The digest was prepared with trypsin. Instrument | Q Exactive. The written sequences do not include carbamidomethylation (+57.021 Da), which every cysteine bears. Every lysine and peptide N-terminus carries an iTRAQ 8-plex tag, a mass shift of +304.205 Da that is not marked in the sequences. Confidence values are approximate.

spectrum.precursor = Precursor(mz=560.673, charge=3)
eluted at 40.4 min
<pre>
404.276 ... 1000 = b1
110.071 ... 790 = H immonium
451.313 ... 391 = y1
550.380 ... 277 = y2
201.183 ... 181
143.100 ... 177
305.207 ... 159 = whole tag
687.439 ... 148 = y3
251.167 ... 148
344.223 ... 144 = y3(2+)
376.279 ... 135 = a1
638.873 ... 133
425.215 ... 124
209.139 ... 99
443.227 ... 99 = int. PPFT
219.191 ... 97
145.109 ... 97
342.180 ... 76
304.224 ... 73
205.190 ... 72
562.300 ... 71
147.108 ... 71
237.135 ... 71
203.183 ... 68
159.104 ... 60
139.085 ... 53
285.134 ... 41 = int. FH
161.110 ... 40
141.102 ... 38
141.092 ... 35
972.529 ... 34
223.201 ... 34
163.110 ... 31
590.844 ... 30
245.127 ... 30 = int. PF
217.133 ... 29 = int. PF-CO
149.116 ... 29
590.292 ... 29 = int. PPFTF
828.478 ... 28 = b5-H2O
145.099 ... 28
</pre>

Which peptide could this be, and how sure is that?
VPPFTFHVK
Confidence: 95%
Other candidates: none in contention

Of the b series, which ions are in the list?
b1.

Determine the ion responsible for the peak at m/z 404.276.
The annotation at m/z 404.276 is b1, which stands for the first residue (V), charge 1+.

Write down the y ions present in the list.
y1, y2 and y3.